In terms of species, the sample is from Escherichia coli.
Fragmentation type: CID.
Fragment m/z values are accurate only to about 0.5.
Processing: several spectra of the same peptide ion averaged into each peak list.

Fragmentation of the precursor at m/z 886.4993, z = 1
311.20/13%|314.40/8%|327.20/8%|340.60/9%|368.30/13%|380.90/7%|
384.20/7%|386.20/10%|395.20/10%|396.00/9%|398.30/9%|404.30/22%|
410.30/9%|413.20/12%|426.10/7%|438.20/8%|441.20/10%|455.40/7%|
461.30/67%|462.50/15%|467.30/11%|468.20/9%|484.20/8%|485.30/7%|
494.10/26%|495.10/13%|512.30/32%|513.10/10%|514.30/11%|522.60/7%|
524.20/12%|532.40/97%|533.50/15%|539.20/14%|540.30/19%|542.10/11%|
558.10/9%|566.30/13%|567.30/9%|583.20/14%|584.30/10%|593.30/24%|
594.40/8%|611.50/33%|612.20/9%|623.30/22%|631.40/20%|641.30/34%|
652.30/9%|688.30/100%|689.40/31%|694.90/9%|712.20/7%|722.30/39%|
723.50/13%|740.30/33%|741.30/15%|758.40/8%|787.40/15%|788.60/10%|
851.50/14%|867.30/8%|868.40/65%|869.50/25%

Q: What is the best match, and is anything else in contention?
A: VVGVAGGAEK - 0.99

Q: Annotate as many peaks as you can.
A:
398.30 → a5
404.30 → y4
461.30 → y5
512.30 → a7
514.30 → y6-H2O
532.40 → y6
533.50 → y6 M+1
540.30 → b7
593.30 → b8-H2O
594.40 → b8-H2O M+1
611.50 → b8
631.40 → y7
688.30 → y8
689.40 → y8 M+1
722.30 → b9-H2O
740.30 → b9
741.30 → b9 M+1
787.40 → y9
788.60 → y9 M+1
868.40 → p-H2O

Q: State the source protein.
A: NADPH-dependent curcumin reductase (curA, P76113), residues 177 to 186.

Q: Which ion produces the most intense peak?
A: m/z 688.30 = y8; the last 8 residues (GVAGGAEK), charge 1+.

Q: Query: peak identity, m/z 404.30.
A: The signal at m/z 404.30 is annotated y4: the last 4 residues (GAEK), charge 1+.